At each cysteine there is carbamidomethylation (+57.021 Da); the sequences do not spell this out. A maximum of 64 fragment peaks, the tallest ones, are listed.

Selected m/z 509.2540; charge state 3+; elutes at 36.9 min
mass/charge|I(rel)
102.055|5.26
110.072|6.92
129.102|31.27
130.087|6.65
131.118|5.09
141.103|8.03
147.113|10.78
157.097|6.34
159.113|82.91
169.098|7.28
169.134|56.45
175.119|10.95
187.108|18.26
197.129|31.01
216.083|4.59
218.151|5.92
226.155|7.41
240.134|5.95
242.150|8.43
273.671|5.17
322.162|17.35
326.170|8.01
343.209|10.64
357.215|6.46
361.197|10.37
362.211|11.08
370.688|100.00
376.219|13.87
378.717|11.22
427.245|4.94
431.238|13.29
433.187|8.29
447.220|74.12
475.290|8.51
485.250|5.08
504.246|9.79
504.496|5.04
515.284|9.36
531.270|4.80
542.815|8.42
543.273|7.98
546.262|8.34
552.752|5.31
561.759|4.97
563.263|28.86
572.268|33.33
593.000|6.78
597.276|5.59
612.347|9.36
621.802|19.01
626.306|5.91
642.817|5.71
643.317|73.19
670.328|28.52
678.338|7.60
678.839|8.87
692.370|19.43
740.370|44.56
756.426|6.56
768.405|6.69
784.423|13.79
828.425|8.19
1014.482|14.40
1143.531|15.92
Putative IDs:
  SVPVEGESEHVSAAK, secure, 99%
Modified residues: none
Elemental formula: C64H104N18O25
Calculated monoisotopic mass: 1524.7420 Da
Precursor mass error: -1.2 ppm
Explained intensity: 41%
Protein match: General vesicular transport factor p115 (Uso1, Q9Z1Z0)
Residues: 828-842
Organism: Mus musculus
Precursor neutral mass: 1524.740 Da
Order taken from the database: S1-V2, G6-E7, S8-E9, S12-A13
Assignments:
m/z 147.11: y1
m/z 218.15: y2
m/z 376.22: y4
m/z 475.29: y5
m/z 612.35: y6
m/z 828.43: y8
m/z 1014.48: y10
m/z 1143.53: y11
m/z 572.27: y11^2
m/z 621.80: y12^2
m/z 670.33: y13^2
m/z 447.22: y13^3
m/z 187.11: b2
m/z 129.10: y1-H2O
m/z 130.09: y1-NH3
m/z 563.26: y11-H2O^2
m/z 169.10: b2-H2O
m/z 159.11: a2
m/z 326.17: int. PVE
m/z 102.06: imm. E
m/z 110.07: imm. H

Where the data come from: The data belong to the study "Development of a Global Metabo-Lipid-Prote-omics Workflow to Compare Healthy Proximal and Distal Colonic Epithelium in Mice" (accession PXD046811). Organism(s): Mus musculus. Recorded for this sample: genotype: wild type; health: healthy. Digestion protease: trypsin. The measurements used Q Exactive HF-X as the mass spectrometer and HCD for fragmentation.